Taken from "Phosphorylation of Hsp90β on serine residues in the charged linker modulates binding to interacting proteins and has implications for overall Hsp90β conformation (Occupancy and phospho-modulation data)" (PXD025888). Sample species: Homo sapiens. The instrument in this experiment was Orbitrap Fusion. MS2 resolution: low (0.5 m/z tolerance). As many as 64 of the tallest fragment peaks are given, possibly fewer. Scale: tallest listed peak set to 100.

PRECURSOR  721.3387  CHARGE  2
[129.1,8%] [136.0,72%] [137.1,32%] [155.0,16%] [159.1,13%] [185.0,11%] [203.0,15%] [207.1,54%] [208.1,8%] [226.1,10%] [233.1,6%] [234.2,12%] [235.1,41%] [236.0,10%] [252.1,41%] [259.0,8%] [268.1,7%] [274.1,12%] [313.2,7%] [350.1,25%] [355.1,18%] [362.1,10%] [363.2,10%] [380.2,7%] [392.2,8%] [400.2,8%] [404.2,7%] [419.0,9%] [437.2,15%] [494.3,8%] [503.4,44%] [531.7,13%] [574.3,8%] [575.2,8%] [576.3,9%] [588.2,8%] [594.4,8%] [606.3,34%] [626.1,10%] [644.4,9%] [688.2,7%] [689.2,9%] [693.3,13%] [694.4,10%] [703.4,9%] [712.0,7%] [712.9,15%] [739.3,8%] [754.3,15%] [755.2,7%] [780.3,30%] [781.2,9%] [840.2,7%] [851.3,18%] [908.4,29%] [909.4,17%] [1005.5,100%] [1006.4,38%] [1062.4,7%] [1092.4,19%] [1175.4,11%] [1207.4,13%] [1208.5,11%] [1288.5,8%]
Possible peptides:
- YADSPGASSPEQPK[+8.0142] (confidence 99%)
Modifications: a heavy SILAC label on K14
Calculated monoisotopic mass: 1440.6612 Da
Protein: ETS-related transcription factor Elf-1 (ELF1, P32519)
Protein positions: 160-173
Order not fixed by the main ion series: Y1-A2, P10-E11
Fragment annotation:
y(1): 155.0
a(2): 207.1
y(2)-H2O: 234.2
b(2): 235.1
y(2): 252.1
b(3): 350.1
y(3)-H2O: 362.1
y(3): 380.2
b(4)-H2O: 419.0
b(4): 437.2
y(10)-H2O++: 494.3
y(10)++: 503.4
y(5)-H2O: 588.2
y(5): 606.3
y(6): 693.3
y(7): 780.3
y(7) isotope: 781.2
y(8): 851.3
y(9): 908.4
y(9) isotope: 909.4
y(10): 1005.5
y(10) isotope: 1006.4
b(11): 1062.4
y(11): 1092.4
y(12): 1207.4
y(12) isotope: 1208.5